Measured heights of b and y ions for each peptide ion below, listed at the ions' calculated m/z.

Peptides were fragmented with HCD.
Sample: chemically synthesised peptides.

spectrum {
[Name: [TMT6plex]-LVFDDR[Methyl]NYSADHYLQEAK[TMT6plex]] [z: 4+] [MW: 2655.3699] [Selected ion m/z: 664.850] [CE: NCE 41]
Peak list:
{343.254, 12} b1
{376.276, 20} y1
{442.323, 7} b2
{447.313, 25} y2
{495.285, 2} b6++
{552.306, 3} b7++
{559.612, 6} b12+++
{576.355, 20} y3
{589.391, 3} b3
{633.838, 4} b8++
{677.354, 5} b9++
{704.418, 33} b4
{712.872, 3} b10++
{770.386, 100} b11++
{817.498, 9} y5
{819.445, 5} b5
{838.915, 8} b12++
{980.561, 2} y6
}

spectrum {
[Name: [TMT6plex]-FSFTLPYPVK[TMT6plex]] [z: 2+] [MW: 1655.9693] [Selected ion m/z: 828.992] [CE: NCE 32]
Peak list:
{376.276, 33} y1
{377.239, 17} b1
{464.271, 14} b2
{475.344, 2} y2
{572.397, 68} y3
{611.339, 16} b3
{712.387, 46} b4
{735.460, 9} y4
{825.471, 69} b5
{832.513, 100} y5
{922.524, 3} b6
{945.597, 14} y6
{1046.645, 11} y7
{1085.587, 20} b7
{1193.713, 6} y8
{1280.745, 10} y9
{1281.708, 11} b9
}

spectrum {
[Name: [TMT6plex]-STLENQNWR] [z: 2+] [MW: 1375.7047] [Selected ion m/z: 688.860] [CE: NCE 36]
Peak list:
{175.119, 100} y1
{317.202, 43} b1
{361.198, 23} y2
{418.250, 39} b2
{475.241, 10} y3
{531.334, 52} b3
{603.300, 11} y4
{660.377, 97} b4
{717.343, 70} y5
{774.419, 55} b5
{846.385, 29} y6
{902.478, 50} b6
{959.469, 29} y7
{1016.521, 82} b7
{1060.517, 57} y8
}

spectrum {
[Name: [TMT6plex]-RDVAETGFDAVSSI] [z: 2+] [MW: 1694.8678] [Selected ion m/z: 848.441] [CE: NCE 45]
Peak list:
{132.102, 10} y1
{219.134, 13} y2
{386.271, 7} b1
{479.761, 22} b7++
{501.298, 13} b2
{553.296, 11} b8++
{600.367, 3} b3
{610.809, 100} b9++
{646.328, 5} b10++
{671.404, 5} b4
{800.446, 11} b5
{901.494, 2} b6
{958.516, 11} b7
{1105.584, 2} b8
{1220.611, 22} b9
{1291.648, 1} b10
}

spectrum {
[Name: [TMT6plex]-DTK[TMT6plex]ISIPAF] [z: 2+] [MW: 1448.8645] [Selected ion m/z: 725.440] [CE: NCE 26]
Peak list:
{237.123, 1} y2
{334.176, 32} y3
{345.197, 4} b1
{447.260, 2} y4
{458.797, 5} b4++
{502.313, 15} b5++
{502.821, 7} y7++
{558.855, 100} b6++
{607.381, 8} b7++
{642.900, 28} b8++
{803.503, 1} b3
{916.587, 2} b4
{1003.619, 6} b5
{1004.634, 3} y7
{1105.682, 2} y8
{1116.703, 26} b6
}

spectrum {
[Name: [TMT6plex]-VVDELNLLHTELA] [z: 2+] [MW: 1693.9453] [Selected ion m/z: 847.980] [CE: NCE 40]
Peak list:
{203.139, 3} y2
{329.239, 18} b1
{428.307, 11} b2
{543.334, 37} b3
{570.288, 4} y5
{631.869, 2} b9++
{672.377, 53} b4
{682.393, 2} b10++
{785.461, 38} b5
{899.504, 100} b6
{1012.588, 41} b7
{1125.672, 16} b8
}

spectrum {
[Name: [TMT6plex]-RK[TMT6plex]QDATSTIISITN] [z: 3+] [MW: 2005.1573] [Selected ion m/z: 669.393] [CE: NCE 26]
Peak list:
{133.061, 34} y1
{234.108, 98} y2
{347.193, 6} y3
{434.225, 7} y4
{493.811, 9} b4++
{547.309, 6} y5
{673.893, 7} b8++
{730.435, 42} b9++
{786.977, 77} b10++
{830.493, 100} b11++
{887.035, 70} b12++
{937.559, 30} b13++
}

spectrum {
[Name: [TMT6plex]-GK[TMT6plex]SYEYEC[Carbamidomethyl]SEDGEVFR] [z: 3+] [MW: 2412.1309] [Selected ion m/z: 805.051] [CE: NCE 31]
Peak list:
{175.119, 41} y1
{322.187, 6} y2
{366.244, 5} b3++
{421.256, 12} y3
{447.776, 12} b4++
{512.297, 57} b5++
{593.829, 27} b6++
{607.320, 82} y5
{658.350, 51} b7++
{722.347, 19} y6
{738.366, 30} b8++
{846.403, 19} b10++
{851.389, 10} y7
{903.916, 100} b11++
{932.427, 12} b12++
{938.421, 14} y8
{996.948, 48} b13++
{1046.483, 23} b14++
{1098.452, 22} y9
{1120.017, 20} b15++
{1227.495, 12} y10
{1390.558, 17} y11
}

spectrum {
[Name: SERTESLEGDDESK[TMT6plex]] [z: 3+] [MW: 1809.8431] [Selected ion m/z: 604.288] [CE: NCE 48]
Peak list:
{217.082, 27} b2
{232.158, 3} y2++
{373.183, 15} b3
{376.276, 62} y1
{463.308, 100} y2
{474.231, 9} b4
{592.350, 18} y3
{603.273, 25} b5
{690.305, 33} b6
{707.377, 12} y4
{803.389, 11} b7
{822.404, 3} y5
{879.426, 4} y6
{932.432, 5} b8
{1104.480, 4} b10
{1219.507, 2} b11
}

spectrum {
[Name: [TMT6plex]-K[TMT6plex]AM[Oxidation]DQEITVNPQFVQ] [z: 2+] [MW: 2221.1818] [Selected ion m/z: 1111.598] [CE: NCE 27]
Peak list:
{147.076, 13} y1
{246.145, 7} y2
{393.213, 10} y3
{521.272, 3} y4
{587.428, 7} b1
{618.325, 100} y5
{645.860, 11} b7++
{658.465, 2} b2
{696.384, 19} b8++
{732.367, 31} y6
{745.918, 30} b9++
{802.940, 96} b10++
{805.501, 2} b3
{831.436, 2} y7
{851.466, 8} b11++
{915.495, 56} b12++
{920.528, 14} b4
{932.484, 4} y8
{989.029, 54} b13++
{1038.564, 49} b14++
{1048.586, 2} b5
{1177.629, 6} b6
{1290.713, 13} b7
{1302.669, 1} y11
{1391.760, 7} b8
{1490.829, 19} b9
{1604.872, 26} b10
}